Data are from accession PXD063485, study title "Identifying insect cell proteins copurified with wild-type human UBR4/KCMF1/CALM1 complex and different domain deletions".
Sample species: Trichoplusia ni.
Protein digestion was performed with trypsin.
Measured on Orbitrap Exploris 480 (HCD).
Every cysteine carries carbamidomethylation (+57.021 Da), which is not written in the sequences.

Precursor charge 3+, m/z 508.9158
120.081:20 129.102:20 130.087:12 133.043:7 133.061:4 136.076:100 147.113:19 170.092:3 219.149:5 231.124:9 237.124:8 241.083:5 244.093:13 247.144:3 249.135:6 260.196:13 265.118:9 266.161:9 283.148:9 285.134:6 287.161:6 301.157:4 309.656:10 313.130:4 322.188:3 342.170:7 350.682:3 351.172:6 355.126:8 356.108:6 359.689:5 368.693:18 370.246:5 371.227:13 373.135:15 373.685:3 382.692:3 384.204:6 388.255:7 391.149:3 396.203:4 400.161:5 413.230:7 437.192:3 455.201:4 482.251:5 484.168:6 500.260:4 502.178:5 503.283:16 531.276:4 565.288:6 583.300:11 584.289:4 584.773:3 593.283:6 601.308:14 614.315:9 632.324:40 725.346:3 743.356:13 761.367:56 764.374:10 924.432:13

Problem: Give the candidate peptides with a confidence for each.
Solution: KHFSTYEEDQLK (confidence 0.99)

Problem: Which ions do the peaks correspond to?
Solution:
ion	m/z
y1 +K	147.11
y2 +L	260.20
y3 +Q	388.26
y4 +D	503.28
y5 +E	632.32
y6 +E	761.37
y7 +Y	924.43
b2 +KH	266.16
b3 +F	413.23
b4 +S	500.26
b5 +T	601.31
b5^2	301.16
b6 +Y	764.37
b6^2	382.69
y1-H2O	129.10
y1-NH3	130.09
y3-H2O	370.25
y3-NH3	371.23
y5-H2O	614.32
y6-H2O	743.36
b2-NH3	249.14
b3-NH3	396.20
b4-H2O	482.25
b5-H2O	583.30
b6-H2O^2	373.69
internal TY-CO	237.12
internal DQ	244.09
internal TY	265.12
internal HF	285.13
internal EDQ-H2O	355.13
internal EDQ	373.14
internal EEDQ	502.18
F immonium	120.08
Y immonium	136.08

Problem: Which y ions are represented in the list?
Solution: y1, y2, y3, y4, y5, y6 and y7.